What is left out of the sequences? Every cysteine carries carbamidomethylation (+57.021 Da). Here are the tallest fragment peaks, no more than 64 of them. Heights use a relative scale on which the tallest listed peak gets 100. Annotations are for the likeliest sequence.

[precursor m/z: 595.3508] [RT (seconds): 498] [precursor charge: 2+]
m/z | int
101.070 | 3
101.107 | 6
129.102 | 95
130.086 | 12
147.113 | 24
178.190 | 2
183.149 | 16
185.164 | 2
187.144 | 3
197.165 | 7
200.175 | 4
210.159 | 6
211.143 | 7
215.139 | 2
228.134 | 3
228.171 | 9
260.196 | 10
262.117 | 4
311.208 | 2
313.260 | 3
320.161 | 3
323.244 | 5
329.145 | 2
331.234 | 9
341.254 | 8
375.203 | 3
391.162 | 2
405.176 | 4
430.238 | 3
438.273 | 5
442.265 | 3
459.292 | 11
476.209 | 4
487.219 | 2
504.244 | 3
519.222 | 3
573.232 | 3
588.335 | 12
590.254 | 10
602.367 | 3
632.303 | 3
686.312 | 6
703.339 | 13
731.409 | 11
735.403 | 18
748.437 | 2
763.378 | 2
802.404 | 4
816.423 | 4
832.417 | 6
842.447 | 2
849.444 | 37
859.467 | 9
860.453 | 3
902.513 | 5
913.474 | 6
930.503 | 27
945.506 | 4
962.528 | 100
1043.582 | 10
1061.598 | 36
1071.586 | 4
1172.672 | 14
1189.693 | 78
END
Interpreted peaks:
147.11  y1 +K
260.20  y2 +I
331.23  y3 +A
459.29  y4 +Q
588.34  y5 +E
735.40  y6 +F
849.44  y7 +N
962.53  y8 +L
1061.60  y9 +V
228.17  b2 +KV
341.25  b3 +L
602.37  b5 +NF
731.41  b6 +E
859.47  b7 +Q
430.24  b7++
930.50  b8 +A
1043.58  b9 +I
129.10  y1-H2O
130.09  y1-NH3
442.27  y4-NH3
832.42  y7-NH3
945.51  y8-NH3
210.16  b2-H2O
211.14  b2-NH3
323.24  b3-H2O
438.27  b4-NH3
842.45  b7-NH3
913.47  b8-NH3
101.11  a1
200.18  a2
313.26  a3
902.51  a8
1189.69  precursor
228.13  internal LN
262.12  internal NF
329.15  internal EQA
375.20  internal LNF
391.16  internal NFE
405.18  internal FEQ
504.24  internal LNFE
519.22  internal NFEQ
101.07  imm. Q
Candidate peptides:
1. KVLNFEQAIK, 0.99
Modifications: none | Formula: C55H92N14O15 | Error: +0.3 ppm | Cleavages seen: 9 of 9 | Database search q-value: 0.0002 | Neutral mass: 1188.687 Da

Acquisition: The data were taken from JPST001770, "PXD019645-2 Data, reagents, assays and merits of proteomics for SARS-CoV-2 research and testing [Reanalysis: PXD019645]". The digesting enzyme was trypsin. Instrument used: Orbitrap Fusion Lumos.